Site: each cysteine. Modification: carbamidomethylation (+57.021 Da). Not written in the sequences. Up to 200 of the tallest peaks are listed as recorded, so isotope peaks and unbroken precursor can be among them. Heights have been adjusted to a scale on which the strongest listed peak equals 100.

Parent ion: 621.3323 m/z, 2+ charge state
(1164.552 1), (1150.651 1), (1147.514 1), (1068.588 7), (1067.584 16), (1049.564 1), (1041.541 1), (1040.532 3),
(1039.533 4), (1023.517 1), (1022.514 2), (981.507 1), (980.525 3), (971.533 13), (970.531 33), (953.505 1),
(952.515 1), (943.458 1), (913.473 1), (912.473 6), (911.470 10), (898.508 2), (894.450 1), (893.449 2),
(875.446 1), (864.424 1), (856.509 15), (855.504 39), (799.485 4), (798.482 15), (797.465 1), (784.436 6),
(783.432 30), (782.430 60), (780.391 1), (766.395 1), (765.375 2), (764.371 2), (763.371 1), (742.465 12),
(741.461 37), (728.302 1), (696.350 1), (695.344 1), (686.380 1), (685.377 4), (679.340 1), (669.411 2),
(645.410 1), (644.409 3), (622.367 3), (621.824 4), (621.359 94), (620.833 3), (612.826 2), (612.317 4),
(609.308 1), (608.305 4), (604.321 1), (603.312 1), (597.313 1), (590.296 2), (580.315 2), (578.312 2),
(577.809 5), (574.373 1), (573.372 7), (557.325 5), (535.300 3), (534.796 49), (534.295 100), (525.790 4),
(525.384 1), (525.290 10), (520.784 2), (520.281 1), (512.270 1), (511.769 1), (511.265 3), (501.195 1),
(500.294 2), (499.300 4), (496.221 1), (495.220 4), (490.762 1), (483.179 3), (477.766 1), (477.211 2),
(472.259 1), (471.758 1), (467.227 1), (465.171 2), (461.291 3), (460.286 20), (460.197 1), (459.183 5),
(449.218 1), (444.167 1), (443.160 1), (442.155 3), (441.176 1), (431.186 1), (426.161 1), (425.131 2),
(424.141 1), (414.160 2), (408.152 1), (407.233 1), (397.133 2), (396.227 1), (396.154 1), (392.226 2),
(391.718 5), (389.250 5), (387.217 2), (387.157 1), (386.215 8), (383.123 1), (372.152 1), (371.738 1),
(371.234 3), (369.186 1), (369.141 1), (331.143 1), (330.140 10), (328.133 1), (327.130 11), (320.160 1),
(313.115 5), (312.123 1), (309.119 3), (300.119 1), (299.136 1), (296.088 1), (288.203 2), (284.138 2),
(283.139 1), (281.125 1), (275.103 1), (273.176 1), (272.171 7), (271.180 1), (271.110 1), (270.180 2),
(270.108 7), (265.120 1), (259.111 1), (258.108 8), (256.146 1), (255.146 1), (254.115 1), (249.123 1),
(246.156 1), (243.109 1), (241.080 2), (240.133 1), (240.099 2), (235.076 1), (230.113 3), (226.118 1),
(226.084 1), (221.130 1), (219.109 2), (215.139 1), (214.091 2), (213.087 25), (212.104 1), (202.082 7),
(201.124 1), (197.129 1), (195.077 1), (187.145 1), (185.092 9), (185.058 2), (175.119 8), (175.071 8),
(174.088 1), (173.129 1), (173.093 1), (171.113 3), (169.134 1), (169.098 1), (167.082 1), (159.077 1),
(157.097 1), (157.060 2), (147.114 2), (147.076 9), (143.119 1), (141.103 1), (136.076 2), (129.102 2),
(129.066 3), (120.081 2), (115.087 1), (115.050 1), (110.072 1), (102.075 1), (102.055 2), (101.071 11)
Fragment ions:
| m/z | ion |
|---|---|
| 175.119 | y1 +R |
| 288.203 | y2 +I |
| 389.250 | y3 +T |
| 460.286 | y4 +A |
| 573.372 | y5 +I |
| 644.409 | y6 +A |
| 741.461 | y7 +P |
| 371.234 | y7(2+) |
| 798.482 | y8 +G |
| 855.504 | y9 +G |
| 970.531 | y10 +D |
| 1067.584 | y11 +P |
| 534.295 | y11(2+) |
| 577.809 | y12(2+) +S |
| 175.071 | b2 +SS |
| 501.195 | b6 |
| 952.515 | y10-H2O |
| 953.505 | y10-NH3 |
| 1049.564 | y11-H2O |
| 525.290 | y11-H2O(2+) |
| 157.060 | b2-H2O |
| 254.115 | b3-H2O |
| 369.141 | b4-H2O |
| 426.161 | b5-H2O |
| 483.179 | b6-H2O |
| 147.076 | a2 |
| 612.317 | p-H2O(2+) |
| 115.050 | internal GG |
| 141.103 | internal PA-CO |
| 157.097 | internal SP-CO |
| 167.082 | internal SP-H2O |
| 169.098 | internal PA |
| 173.093 | internal AT |
| 185.092 | internal SP |
| 187.145 | internal TI-CO |
| 197.129 | internal TI-H2O |
| 212.104 | internal GGP |
| 213.087 | internal PD |
| 215.139 | internal TI |
| 226.118 | internal GPA |
| 270.108 | internal PDG |
| 283.139 | internal GGPA |
| 300.119 | internal SPD |
| 327.130 | internal PDGG |
| 495.220 | internal PDGGPA |
| 214.091 | internal PD isotope |
| 271.110 | internal PDG isotope |
| 328.133 | internal PDGG isotope |
| 371.738 | y7(2+) isotope |
| 461.291 | y4 isotope |
| 496.221 | internal PDGGPA isotope |
| 525.790 | y11-H2O(2+) isotope |
| 534.796 | y11(2+) isotope |
| 535.300 | y11(2+) 2nd isotope |
| 574.373 | y5 isotope |
| 578.312 | y12(2+) isotope |
| 645.410 | y6 isotope |
| 742.465 | y7 isotope |
| 799.485 | y8 isotope |
| 856.509 | y9 isotope |
| 971.533 | y10 isotope |
| 1068.588 | y11 isotope |
Sequence: SSPDGGPAIATIR (probable)
Modified residues: none
Calculated monoisotopic mass: 1240.6412 Da
Precursor error: +7.1 ppm
Bond coverage: 12 of 12
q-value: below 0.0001

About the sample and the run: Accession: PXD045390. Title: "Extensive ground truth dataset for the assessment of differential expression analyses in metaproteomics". enzyme=trypsin. The peptide ions were fragmented by HCD; the mass spectrometer was Orbitrap Exploris 480.